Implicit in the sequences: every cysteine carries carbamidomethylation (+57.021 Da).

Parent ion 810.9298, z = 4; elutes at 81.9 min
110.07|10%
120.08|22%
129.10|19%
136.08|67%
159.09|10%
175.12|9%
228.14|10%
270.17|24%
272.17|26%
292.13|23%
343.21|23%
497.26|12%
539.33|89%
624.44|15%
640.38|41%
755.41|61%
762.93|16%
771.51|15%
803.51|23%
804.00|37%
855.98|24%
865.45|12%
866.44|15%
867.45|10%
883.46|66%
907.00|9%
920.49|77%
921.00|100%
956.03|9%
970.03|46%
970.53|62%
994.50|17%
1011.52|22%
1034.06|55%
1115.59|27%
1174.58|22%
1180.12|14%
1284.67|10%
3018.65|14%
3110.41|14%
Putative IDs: {"KLGLLVFPYLHQDWEVQYQQDTPVAPR": "confident"}
Molecular formula: C152H226N38O41; Monoisotopic mass: 3239.6768 Da; Precursor mass error: +4.1 ppm; Share of listed intensity explained: 86%; Bond coverage: 15 of 26; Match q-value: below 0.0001
Fragment matches:
  110.07 immonium H
  120.08 immonium F
  136.08 immonium Y
  159.09 immonium W
  175.12 y1+
  228.14 internal VQ
  270.17 y5++
  272.17 y2+
  292.13 internal QY
  343.21 y3+
  497.26 y9-H2O++
  539.33 y5+
  624.44 b6+
  640.38 y6+
  755.41 y7+
  762.93 b13++
  771.51 b7+
  855.98 b14++
  865.45 y8-H2O+
  866.44 y8-NH3+
  883.46 y8+
  920.49 b15++
  921.00 b15++ M+1
  970.03 b16++
  970.53 b16++ M+1
  994.50 y9-NH3+
  1011.52 y9+
  1034.06 b17++
  1115.59 b18++
  1174.58 y10+

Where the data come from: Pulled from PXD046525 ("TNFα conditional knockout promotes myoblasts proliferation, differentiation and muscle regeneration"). organism=Mus musculus. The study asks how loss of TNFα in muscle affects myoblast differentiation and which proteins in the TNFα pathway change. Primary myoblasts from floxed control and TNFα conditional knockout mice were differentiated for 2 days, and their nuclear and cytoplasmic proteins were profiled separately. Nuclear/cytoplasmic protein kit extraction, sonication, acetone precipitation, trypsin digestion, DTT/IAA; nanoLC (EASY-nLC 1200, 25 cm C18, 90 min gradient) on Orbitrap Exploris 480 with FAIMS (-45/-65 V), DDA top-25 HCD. Conditions of this sample: material: primary myoblasts; genotype: floxed control (Tnf flox); time: 2 days differentiation; extract: cytoplasmic protein fraction. Digestion protease: trypsin. Fragmentation was carried out by HCD, with Orbitrap Exploris 480 as the instrument.